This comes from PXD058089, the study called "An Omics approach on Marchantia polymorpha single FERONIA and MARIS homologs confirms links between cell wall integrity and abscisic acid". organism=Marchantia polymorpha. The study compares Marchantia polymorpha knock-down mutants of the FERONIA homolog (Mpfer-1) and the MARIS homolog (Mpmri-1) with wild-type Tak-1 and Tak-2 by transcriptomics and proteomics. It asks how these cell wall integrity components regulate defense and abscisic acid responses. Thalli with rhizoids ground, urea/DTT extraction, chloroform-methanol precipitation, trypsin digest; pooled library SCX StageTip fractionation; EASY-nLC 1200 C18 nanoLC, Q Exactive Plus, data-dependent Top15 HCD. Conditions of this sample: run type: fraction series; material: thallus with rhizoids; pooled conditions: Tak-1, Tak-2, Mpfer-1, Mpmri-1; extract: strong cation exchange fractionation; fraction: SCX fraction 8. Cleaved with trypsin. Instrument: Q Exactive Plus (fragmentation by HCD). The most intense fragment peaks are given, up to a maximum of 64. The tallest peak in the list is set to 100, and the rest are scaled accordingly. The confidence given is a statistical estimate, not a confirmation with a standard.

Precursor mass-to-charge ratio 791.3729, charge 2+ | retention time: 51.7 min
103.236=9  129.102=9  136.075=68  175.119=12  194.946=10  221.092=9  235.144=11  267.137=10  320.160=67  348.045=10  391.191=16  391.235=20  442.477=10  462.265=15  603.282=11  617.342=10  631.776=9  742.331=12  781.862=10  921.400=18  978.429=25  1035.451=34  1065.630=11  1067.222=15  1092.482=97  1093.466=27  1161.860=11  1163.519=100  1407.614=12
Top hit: VGYVAGGGGGGFGGANER
Certainty: 90%
Competing matches: none
Modifications: none | Error: -1.2 ppm | Bonds covered: 8 of 17 | Residues whose order the peaks leave open: V1-Y3, G9-F12, G13-E17
Annotation:
103.236=9 [unassigned]  129.102=9 [a2]  136.075=68 [imm(Y)]  175.119=12 [y1]  194.946=10 [unassigned]  221.092=9 [internal GY]  235.144=11 [unassigned]  267.137=10 [unassigned]  320.160=67 [b3]  348.045=10 [unassigned]  391.191=16 [unassigned]  391.235=20 [unassigned]  442.477=10 [unassigned]  462.265=15 [unassigned]  603.282=11 [y6]  617.342=10 [unassigned]  631.776=9 [unassigned]  742.331=12 [unassigned]  781.862=10 [unassigned]  921.400=18 [y10]  978.429=25 [y11]  1035.451=34 [y12]  1065.630=11 [unassigned]  1067.222=15 [unassigned]  1092.482=97 [y13]  1093.466=27 [unassigned]  1161.860=11 [unassigned]  1163.519=100 [y14]  1407.614=12 [b17]